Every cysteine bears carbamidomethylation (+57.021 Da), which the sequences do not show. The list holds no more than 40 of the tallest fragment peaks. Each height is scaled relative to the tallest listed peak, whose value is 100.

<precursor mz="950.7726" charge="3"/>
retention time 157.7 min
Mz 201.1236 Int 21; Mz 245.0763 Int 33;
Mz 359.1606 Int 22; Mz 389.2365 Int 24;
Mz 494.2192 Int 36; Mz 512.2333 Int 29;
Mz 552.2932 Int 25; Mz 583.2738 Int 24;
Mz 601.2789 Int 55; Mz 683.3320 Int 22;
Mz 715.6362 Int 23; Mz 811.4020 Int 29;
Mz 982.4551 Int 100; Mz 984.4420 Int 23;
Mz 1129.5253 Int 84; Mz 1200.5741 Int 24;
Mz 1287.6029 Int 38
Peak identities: int LS = 201.12 | b2 = 245.08 | y3 = 389.24 | b5-H2O = 512.23 | y4 = 552.29 | b6-H2O = 583.27 | b6 = 601.28 | y5 = 683.33 | y7 = 811.40 | y9 = 982.46 | y10 = 1129.53 | y11 = 1200.57 | y12 = 1287.60
Candidate: EDLTAAFESASQEALSAFGNGAMYLEK (confidence 90%)
Modifications: none
Elemental formula: C124H188N30O45S
Calculated monoisotopic mass: 2849.3066 Da
Precursor error: -3.7 ppm
Cleavages seen: 10 of 26
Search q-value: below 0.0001
Stretches of unproven order: E1-D2, L3-A6, F7-L15, G19-N20, G21-A22, L25-K27

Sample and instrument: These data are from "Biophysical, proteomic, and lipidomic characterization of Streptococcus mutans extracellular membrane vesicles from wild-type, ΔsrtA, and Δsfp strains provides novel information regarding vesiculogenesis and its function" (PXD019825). Taxon: Streptococcus mutans serotype C. Recorded for this sample: material: cytoplasmic membrane; medium: Terleckyj defined medium; genotype: srtA deletion. Protein cleavage by trypsin. What were the spectra measured on? Q Exactive HF.